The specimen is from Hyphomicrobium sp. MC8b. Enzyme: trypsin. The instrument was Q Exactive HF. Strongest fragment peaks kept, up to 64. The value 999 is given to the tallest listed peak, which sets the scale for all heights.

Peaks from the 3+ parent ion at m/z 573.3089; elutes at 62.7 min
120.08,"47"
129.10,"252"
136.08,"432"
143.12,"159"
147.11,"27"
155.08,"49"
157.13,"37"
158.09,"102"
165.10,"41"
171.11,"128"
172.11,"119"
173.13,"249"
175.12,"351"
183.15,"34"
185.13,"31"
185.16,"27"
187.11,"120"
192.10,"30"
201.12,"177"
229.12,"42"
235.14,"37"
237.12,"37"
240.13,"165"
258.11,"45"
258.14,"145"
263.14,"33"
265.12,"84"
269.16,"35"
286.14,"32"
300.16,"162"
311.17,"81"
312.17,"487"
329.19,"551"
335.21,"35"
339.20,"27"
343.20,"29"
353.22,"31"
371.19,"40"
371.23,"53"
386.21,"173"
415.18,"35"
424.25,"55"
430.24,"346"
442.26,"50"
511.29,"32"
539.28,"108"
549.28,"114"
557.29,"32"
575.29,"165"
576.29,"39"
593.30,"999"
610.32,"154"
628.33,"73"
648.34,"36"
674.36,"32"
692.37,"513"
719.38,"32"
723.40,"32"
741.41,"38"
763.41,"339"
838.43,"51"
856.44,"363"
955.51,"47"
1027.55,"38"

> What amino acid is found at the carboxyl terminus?
R, that is, arginine.

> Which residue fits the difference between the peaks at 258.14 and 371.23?
The gap equals 113.09 and corresponds to leucine or isoleucine (L/I), which has a residue mass of 113.08.

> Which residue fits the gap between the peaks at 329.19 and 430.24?
A residue mass of 101.05, that of threonine (T), matches the observed gap of 101.05.

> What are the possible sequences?
EKLADAIDVAVYTPGR (0.99)

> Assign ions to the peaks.
mz,ion
136.08,immonium Y
143.12,int(VA-CO)
155.08,int(PG)
157.13,int(LA-CO)
158.09,y(1)-NH3
165.10,y(3)²⁺
171.11,int(VA)
175.12,y(1)
185.13,int(LA)
201.12,int(ID-CO)
229.12,int(ID)
235.14,int(VY-CO)
237.12,int(YT-CO)
240.13,b(2)-H2O
258.11,int(ADA)
258.14,b(2)
263.14,int(VY)
265.12,int(YT)
286.14,int(DVA)
300.16,int(LAD)
312.17,y(3)-NH3
329.19,y(3)
353.22,b(3)-H2O
371.23,b(3)
415.18,int(DAID)
424.25,b(4)-H2O
430.24,y(4)
442.26,b(4)
539.28,b(5)-H2O
557.29,b(5)
575.29,y(5)-H2O
593.30,y(5)
610.32,b(6)-H2O
628.33,b(6)
674.36,y(13)²⁺
692.37,y(6)
723.40,b(7)-H2O
741.41,b(7)
763.41,y(7)
838.43,b(8)-H2O
856.44,b(8)
955.51,b(9)

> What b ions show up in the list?
b2, b3, b4, b5, b6, b7, b8 and b9.